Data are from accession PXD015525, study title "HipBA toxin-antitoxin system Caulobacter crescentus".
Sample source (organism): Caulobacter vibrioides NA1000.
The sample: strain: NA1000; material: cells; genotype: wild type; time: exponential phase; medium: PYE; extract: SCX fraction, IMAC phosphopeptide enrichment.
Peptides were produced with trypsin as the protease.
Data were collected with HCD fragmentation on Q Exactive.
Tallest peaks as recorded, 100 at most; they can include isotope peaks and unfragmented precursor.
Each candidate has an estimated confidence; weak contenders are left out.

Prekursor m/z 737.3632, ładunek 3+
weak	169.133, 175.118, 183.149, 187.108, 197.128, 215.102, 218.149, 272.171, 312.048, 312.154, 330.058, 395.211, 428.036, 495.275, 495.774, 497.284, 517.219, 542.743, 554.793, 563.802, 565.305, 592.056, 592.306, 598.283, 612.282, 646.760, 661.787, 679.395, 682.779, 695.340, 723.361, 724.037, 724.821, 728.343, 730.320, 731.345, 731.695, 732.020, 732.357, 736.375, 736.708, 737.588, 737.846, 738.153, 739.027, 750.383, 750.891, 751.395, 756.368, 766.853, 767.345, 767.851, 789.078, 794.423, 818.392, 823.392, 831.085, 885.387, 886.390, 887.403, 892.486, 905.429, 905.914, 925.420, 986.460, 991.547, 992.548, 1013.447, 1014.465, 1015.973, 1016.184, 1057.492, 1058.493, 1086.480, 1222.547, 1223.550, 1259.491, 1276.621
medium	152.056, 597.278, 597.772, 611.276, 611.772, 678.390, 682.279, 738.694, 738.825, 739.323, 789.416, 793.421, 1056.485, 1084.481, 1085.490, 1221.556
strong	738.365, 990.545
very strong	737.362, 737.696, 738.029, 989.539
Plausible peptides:
1) MNDRPAAEQAHPVDLYVGAR, 0.99
Precursor mass error: -0.9 ppm | Intensity explained: 68% | Neutral mass: 2209.068 Da | Order not shown by the fragments: M1-R4, P5-E8, Y16-A19
Interpreted peaks:
m/z 169.133: internal PV-CO
m/z 175.118: y1
m/z 187.108: internal VD-CO
m/z 197.128: internal PV
m/z 215.102: internal VD
m/z 312.154: internal PVD
m/z 495.275: y9++
m/z 495.774: y9++ 13C
m/z 517.219: b4
m/z 542.743: b10++
m/z 554.793: y10-H2O++
m/z 563.802: y10++
m/z 565.305: y5
m/z 611.276: b11++
m/z 611.772: b11++ 13C
m/z 678.390: y6
m/z 679.395: y6 13C
m/z 731.695: p-NH3+++
m/z 737.362: p+++
m/z 737.696: p+++ 13C
m/z 738.029: p+++ 13C2
m/z 738.365: p+++ 13C3
m/z 766.853: b14++
m/z 793.421: y7
m/z 794.423: y7 13C
m/z 823.392: b15++
m/z 885.387: b8
m/z 886.390: b8 13C
m/z 892.486: y8
m/z 989.539: y9
m/z 990.545: y9 13C
m/z 991.547: y9 13C2
m/z 992.548: y9 13C3
m/z 1013.447: b9
m/z 1056.485: a10
m/z 1057.492: a10 13C
m/z 1058.493: a10 13C2
m/z 1084.481: b10
m/z 1085.490: b10 13C
m/z 1221.556: b11